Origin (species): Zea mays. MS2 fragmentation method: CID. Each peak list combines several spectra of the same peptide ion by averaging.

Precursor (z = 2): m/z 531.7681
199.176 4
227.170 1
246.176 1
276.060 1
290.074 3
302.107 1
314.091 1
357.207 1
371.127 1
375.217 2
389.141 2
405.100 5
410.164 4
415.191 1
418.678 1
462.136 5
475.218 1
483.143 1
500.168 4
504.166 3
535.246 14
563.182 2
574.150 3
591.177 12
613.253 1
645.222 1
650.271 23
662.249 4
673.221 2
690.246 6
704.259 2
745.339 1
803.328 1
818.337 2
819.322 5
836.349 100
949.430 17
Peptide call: IIWDC[Carbamidomethyl]EVK (very strong)
Modifications: carbamidomethylation on C5; Intensity explained: 88%; Protein match: ATP synthase epsilon chain, chloroplastic (atpE, P00835); Location: 13-20; Taxon: Zea mays; Stretches of unproven order: V7-K8
Matched peaks:
199.18	a2+
227.17	b2+
246.18	y2+
276.06	internal DC[Carbamidomethyl]
290.07	internal C[Carbamidomethyl]E
302.11	internal WD
357.21	y3-H2O+
371.13	internal C[Carbamidomethyl]EV-H2O
375.22	y3+
389.14	internal C[Carbamidomethyl]EV
405.10	internal DC[Carbamidomethyl]E
410.16	y6-NH3++
415.19	internal IWD
418.68	y6++
462.14	internal WDC[Carbamidomethyl]
475.22	y7++
504.17	internal DC[Carbamidomethyl]EV
535.25	y4+
591.18	internal WDC[Carbamidomethyl]E
650.27	y5+
818.34	y6-H2O+
819.32	y6-NH3+
836.35	y6+
949.43	y7+